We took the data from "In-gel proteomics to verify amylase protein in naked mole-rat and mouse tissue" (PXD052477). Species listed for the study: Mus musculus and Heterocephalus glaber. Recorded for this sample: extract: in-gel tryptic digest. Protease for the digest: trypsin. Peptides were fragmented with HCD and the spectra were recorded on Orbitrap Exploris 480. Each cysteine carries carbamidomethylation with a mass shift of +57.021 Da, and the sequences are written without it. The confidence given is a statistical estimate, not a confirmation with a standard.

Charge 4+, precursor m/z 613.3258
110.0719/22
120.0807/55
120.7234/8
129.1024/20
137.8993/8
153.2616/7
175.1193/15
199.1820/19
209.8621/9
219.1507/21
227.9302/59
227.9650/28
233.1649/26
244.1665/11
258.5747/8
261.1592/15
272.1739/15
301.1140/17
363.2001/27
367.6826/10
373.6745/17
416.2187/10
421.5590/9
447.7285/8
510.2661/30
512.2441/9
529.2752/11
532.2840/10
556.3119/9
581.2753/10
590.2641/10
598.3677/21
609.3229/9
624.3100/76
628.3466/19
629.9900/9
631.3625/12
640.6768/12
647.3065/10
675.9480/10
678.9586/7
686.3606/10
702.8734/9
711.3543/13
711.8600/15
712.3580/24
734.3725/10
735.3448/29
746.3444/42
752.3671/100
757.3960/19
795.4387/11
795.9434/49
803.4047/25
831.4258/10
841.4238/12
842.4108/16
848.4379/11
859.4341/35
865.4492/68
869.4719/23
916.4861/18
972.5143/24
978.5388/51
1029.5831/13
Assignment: [Gln->pyro-Glu]-QGLLHVGDIIKEVNGHEVGNNPK
Confidence in the match: 0.90
Other possibilities: none
Modifications: cyclisation to pyroglutamate on the N-terminus | Chemical formula: C107H172N32O34 | Theoretical neutral mass: 2449.2714 Da | Mass error: +1.1 ppm | Explained intensity: 19% | Measured neutral mass: 2449.274 Da
Peak annotations:
803.4047 b8
712.3580 y13(2+) 13C2
110.0719 imm H
129.1024 y1-H2O
757.3960 y7
628.3466 y6
916.4861 b9
711.8600 y13(2+) 13C
1029.5831 b10
711.3543 y13(2+)
631.3625 b6
529.2752 y5
244.1665 y2
647.3065 y12(2+)
532.2840 b5
512.2441 y5-NH3
447.7285 y8(2+)